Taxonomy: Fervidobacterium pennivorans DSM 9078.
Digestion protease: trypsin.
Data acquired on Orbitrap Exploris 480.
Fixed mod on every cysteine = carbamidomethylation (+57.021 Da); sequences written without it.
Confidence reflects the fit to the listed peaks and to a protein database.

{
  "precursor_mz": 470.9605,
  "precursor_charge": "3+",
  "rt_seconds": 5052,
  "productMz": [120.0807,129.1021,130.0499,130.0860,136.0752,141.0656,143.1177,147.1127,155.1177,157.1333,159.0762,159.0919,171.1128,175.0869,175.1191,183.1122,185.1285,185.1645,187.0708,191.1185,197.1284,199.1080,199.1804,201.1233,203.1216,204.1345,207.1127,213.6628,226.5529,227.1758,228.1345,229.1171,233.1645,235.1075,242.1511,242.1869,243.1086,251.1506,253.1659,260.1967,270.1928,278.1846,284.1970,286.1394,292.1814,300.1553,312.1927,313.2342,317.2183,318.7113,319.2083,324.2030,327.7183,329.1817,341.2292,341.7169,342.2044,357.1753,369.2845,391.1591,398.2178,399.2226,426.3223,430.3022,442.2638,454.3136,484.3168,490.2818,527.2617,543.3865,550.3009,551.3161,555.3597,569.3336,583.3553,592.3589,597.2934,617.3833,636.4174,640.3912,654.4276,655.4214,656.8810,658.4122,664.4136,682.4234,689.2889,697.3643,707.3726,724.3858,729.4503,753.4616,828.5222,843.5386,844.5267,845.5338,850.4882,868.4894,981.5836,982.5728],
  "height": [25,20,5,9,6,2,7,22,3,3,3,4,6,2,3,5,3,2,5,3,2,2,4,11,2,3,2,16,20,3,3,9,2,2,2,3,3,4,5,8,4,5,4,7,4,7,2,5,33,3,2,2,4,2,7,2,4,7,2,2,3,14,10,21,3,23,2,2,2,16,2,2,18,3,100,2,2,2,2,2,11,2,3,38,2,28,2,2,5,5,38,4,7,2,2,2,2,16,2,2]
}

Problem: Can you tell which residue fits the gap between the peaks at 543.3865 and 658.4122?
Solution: The residue mass of aspartate (D) is 115.0269, which matches the gap of 115.0257.

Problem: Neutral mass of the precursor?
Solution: Computed: 1409.860 Da. Method: (m/z − 1.00728) × 3.

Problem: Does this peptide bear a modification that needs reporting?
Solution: No, nothing to report.

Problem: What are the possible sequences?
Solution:
1. LRAIEVADLLGIK [confident, 99%]

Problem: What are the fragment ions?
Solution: 583.3553 = b5, 729.4503 = y7, 658.4122 = y6, 317.2183 = y3, 682.4234 = b6, 454.3136 = b4, 147.1127 = y1, 430.3022 = y4, 129.1021 = y1-18, 555.3597 = a5, 543.3865 = y5, 868.4894 = b8, 399.2226 = internal VADL, 201.1233 = internal EV-28, 654.4276 = a6, 130.0860 = y1-17, 229.1171 = internal EV, 260.1967 = y2, 828.5222 = y8, 341.2292 = b3, 143.1177 = internal VA-28, 286.1394 = internal VAD, 300.1553 = internal EVA, 171.1128 = internal VA, 253.1659 = b2-17, 313.2342 = a3, 187.0708 = internal AD, 270.1928 = b2, 753.4616 = b7, 199.1804 = internal LL-28, 342.2044 = internal IEV, 292.1814 = b5(2+), 284.1970 = internal LLG, 227.1758 = internal LL, 159.0762 = internal AD-28, 185.1285 = internal AI, 157.1333 = internal AI-28, 242.1869 = y2-18, 324.2030 = b3-17, 341.7169 = b6(2+), 664.4136 = b6-18